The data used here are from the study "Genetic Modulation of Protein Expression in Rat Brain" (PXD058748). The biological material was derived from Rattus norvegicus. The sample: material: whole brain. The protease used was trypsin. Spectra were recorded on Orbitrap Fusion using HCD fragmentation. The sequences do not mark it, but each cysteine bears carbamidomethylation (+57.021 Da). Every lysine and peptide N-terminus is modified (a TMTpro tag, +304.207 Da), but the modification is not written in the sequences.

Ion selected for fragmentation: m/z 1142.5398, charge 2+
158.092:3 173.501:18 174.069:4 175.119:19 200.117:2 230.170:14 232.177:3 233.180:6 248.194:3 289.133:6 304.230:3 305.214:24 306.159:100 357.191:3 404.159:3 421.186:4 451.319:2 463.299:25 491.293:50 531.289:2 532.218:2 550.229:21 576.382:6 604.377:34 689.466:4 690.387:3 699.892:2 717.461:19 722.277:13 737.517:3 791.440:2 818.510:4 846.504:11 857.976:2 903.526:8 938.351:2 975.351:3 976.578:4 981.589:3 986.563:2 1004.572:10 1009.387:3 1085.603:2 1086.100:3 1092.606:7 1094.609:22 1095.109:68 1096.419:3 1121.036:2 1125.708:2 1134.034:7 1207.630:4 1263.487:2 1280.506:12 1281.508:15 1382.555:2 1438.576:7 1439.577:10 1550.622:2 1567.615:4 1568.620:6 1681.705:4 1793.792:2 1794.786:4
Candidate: WLLEGTPSSASEGDEDMR
How sure: very high, 99%
Close rivals: nothing close
Chemical formula: C90[13C]7H151N23[15N]2O36S | Monoisotopic mass: 2283.0650 Da | Intensity explained: 70% | Cleavages seen: 14 of 17 | Source protein: Paralemmin-1 (Palm, Q920Q0) | Protein positions: 54-71 | Stretches of unproven order: P7-S8, S11-E12, G13-D14
Interpreted peaks:
- 175.119: y1
- 306.159: y2
- 421.186: y3
- 550.229: y4
- 722.277: y6
- 938.351: y8
- 1009.387: y9
- 1096.419: y10
- 1280.506: y12
- 1438.576: y14
- 1567.615: y15
- 1793.792: y17
- 491.293: b1
- 604.377: b2
- 717.461: b3
- 846.504: b4
- 903.526: b5
- 1004.572: b6
- 158.092: y1-NH3
- 289.133: y2-NH3
- 404.159: y3-NH3
- 532.218: y4-H2O
- 1263.487: y12-NH3
- 986.563: b6-H2O
- 463.299: a1
- 576.382: a2
- 689.466: a3
- 818.510: a4
- 976.578: a6
- 1134.034: parent-NH3^2
- 305.214: intact tag
- 1281.508: y12+i
- 1439.577: y14+i
- 1568.620: y15+i
- 1794.786: y17+i